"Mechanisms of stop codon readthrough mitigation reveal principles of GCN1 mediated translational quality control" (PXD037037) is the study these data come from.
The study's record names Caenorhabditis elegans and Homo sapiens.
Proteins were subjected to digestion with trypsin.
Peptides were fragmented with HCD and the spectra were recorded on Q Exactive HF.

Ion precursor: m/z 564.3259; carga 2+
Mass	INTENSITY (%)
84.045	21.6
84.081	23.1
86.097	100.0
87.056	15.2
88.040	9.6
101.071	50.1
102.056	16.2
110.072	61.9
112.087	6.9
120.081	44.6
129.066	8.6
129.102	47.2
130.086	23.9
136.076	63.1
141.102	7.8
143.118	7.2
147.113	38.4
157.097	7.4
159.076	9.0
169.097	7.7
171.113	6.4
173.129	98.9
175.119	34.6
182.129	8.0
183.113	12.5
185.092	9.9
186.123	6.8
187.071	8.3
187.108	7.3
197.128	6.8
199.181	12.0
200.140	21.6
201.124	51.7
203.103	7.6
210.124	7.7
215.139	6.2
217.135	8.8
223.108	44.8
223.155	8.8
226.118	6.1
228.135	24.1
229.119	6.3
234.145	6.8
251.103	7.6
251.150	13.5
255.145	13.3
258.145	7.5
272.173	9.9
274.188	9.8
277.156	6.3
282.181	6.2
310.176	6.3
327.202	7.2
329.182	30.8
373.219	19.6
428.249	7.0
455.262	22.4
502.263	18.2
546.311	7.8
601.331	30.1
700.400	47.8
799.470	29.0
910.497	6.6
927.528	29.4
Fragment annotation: 175.119 is y1 +R | 272.173 is y2 +P | 373.219 is y3 +T | 502.263 is y4 +E | 601.331 is y5 +V | 700.400 is y6 +V | 799.470 is y7 +V | 927.528 is y8 +Q | 201.124 is b2 +TV | 329.182 is b3 +Q | 428.249 is b4 +V | 255.145 is y2-NH3 | 910.497 is y8-NH3 | 455.262 is y8-H2O++ | 183.113 is b2-H2O | 173.129 is a2 | 327.202 is int(VQV) | 84.045 is imm(E-H2O) | 101.071 is imm(Q) | 102.056 is imm(E) | 112.087 is imm(R-NH3)
Top hit: TVQVVVETPR
Conf.: 99%
Chemical formula: C49H86N14O16; Precursor error: +2.3 ppm; Intensity explained: 43%; Bonds covered: 8 of 9; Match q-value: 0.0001; Neutral mass: 1126.637 Da